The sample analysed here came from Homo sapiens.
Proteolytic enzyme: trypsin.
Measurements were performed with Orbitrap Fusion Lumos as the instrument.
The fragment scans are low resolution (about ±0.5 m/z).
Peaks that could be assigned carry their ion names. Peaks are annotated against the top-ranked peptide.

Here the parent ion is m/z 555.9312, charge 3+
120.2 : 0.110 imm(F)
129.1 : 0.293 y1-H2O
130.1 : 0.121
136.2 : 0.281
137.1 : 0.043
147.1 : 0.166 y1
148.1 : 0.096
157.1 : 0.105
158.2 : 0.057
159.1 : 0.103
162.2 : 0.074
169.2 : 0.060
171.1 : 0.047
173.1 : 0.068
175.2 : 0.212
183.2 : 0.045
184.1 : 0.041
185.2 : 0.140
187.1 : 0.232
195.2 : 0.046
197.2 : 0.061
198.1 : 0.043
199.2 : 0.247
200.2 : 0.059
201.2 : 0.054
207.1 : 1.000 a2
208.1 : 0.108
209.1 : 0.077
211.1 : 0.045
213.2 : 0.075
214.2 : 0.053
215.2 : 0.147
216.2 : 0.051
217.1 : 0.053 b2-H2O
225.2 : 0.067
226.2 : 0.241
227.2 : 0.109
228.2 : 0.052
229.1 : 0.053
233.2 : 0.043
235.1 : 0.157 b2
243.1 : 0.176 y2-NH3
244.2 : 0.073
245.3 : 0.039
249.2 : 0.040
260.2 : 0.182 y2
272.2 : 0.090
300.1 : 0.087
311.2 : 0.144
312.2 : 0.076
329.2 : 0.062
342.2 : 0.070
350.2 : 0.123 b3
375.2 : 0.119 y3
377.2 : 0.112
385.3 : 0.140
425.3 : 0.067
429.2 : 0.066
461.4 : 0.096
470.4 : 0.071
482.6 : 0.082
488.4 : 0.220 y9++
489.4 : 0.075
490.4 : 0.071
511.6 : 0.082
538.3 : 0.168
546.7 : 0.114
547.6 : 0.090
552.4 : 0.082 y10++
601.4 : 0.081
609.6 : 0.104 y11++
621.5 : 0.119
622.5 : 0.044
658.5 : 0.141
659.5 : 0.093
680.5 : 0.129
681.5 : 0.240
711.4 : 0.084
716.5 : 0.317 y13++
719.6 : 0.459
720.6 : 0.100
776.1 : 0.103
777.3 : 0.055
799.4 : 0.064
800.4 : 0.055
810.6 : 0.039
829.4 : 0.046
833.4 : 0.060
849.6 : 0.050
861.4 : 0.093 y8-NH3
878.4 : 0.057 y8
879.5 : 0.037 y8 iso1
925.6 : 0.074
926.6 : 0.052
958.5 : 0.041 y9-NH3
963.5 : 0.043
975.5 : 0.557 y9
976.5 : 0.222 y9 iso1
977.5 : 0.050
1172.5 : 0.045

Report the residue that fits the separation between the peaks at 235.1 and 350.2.
The step is 115.1; aspartate (D) has residue mass 115.0 and matches it.

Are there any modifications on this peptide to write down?
No.

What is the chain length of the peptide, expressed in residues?
Residue count: 15.

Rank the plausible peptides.
SFDVNKPGCEVDDLK
P(correct): 0.99

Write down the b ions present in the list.
b2 and b3.

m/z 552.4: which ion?
Assignment for m/z 552.4: y10++, i.e. the last 10 residues (KPGCEVDDLK), charge 2+.

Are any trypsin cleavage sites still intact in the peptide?
Zero.